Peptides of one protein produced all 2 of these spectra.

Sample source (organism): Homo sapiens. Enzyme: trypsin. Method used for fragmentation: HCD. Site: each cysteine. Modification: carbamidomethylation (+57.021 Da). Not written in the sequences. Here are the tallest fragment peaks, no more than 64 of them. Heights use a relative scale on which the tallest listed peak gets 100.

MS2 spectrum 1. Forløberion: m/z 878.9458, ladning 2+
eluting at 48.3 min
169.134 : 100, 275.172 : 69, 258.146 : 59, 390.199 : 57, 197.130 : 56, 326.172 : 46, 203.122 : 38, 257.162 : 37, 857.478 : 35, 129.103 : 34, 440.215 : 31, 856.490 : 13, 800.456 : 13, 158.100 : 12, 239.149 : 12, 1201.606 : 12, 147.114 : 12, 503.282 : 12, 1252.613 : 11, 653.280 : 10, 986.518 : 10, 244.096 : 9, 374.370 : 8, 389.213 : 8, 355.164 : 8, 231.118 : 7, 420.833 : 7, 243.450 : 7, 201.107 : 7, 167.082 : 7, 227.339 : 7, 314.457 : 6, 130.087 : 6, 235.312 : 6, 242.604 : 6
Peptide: MVPVENTEGPSLLN(+0.98)QK (99%)
Identified fragments: {"129.10": "y1-18", "130.09": "y1-17", "147.11": "y1", "169.13": "internal VP-28", "197.13": "internal VP", "203.12": "a2", "231.12": "b2", "244.10": "internal EN", "257.16": "y2-18", "258.15": "y2-17", "275.17": "y2", "326.17": "internal PVE", "390.20": "y3", "440.22": "internal PVEN", "503.28": "y4", "800.46": "y7", "857.48": "y8", "986.52": "y9", "1201.61": "y11"}

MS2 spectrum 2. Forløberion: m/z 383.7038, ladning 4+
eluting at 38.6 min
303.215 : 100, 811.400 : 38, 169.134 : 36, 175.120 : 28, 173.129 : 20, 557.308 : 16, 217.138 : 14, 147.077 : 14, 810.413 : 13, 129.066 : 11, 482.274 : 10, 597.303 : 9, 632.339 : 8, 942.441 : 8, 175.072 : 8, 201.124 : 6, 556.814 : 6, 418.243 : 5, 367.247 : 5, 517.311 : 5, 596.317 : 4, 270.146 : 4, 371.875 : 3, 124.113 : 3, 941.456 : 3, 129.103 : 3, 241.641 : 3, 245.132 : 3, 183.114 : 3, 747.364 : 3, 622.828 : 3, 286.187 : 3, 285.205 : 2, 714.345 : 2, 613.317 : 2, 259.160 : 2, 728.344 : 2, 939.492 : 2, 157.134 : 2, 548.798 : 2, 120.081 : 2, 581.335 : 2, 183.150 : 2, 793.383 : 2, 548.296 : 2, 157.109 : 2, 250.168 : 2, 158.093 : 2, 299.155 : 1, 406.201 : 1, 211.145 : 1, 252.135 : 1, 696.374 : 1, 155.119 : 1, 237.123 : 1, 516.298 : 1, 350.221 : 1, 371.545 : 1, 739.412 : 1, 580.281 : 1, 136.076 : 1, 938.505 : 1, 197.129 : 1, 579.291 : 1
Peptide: SSLMPLRN(+0.98)DVDKR (99%)
Identified fragments: {"147.08": "a2", "157.11": "y1-18", "158.09": "y1-17", "173.13": "internal SL-28", "175.07": "b2", "175.12": "y1", "183.11": "internal SL-18", "183.15": "internal PL-28", "201.12": "internal SL", "211.15": "internal PL", "217.14": "internal LM-28", "245.13": "internal LM", "259.16": "y4^2+", "270.15": "b3-18", "285.21": "y2-18", "286.19": "y2-17", "303.22": "y2", "367.25": "internal PLR", "371.88": "y9^3+", "418.24": "y3", "482.27": "internal PLRN(+0.98)", "517.31": "y4", "548.30": "y9-18^2+", "548.80": "y9-17^2+", "557.31": "y9^2+", "597.30": "internal PLRN(+0.98)D", "622.83": "y10^2+", "632.34": "y5", "696.37": "internal PLRN(+0.98)DV", "747.36": "y6"}

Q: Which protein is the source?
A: Solute carrier family 2, facilitated glucose transporter member 12 (SLC2A12, Q8TD20).

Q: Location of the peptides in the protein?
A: MVPVENTEGPSLLNQK (1-16), SSLMPLRNDVDKR (417-429).

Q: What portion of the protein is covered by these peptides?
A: Residue count: 29 covered of 617 total (5%).